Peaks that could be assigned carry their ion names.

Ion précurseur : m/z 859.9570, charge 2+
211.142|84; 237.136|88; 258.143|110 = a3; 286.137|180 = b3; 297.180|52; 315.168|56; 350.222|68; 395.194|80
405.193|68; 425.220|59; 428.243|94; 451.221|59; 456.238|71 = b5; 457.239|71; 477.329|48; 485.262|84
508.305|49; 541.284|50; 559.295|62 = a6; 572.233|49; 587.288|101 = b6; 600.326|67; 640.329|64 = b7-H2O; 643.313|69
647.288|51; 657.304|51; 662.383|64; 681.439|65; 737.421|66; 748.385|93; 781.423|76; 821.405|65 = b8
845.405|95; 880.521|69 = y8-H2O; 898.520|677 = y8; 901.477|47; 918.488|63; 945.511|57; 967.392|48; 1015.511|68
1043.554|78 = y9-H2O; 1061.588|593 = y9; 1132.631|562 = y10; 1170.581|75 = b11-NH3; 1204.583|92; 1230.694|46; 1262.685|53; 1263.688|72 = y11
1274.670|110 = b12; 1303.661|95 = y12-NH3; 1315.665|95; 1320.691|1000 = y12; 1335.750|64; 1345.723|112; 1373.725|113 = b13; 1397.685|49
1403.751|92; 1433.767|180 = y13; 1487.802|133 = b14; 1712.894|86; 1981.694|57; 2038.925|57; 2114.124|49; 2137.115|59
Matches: {"DGILGMAYPRISVNNV": "secure"}
Modifications: none | Formula: C75H123N21O23S | Calculated monoisotopic mass: 1717.8821 Da | Precursor error: +10.1 ppm | Bond coverage: 9 of 15 | Protein's organism: Homo sapiens | Order not fixed by the main ion series: D1-I3, P9-S12, N15-V16

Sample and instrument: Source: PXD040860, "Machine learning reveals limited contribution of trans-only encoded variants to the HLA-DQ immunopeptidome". The sample was obtained from Homo sapiens. Sample details: run type: fraction series; strain: IHW09043; material: HLA-homozygous B lymphoblastoid cells; medium: RPMI with 15% fetal bovine serum and sodium pyruvate; extract: HLA-DQ-bound peptides (SPVL3 antibody affinity eluate); fraction: RP-HPLC fraction 24. No digest: the peptides were measured without adding a protease. Mass spectrometer: TripleTOF 5600.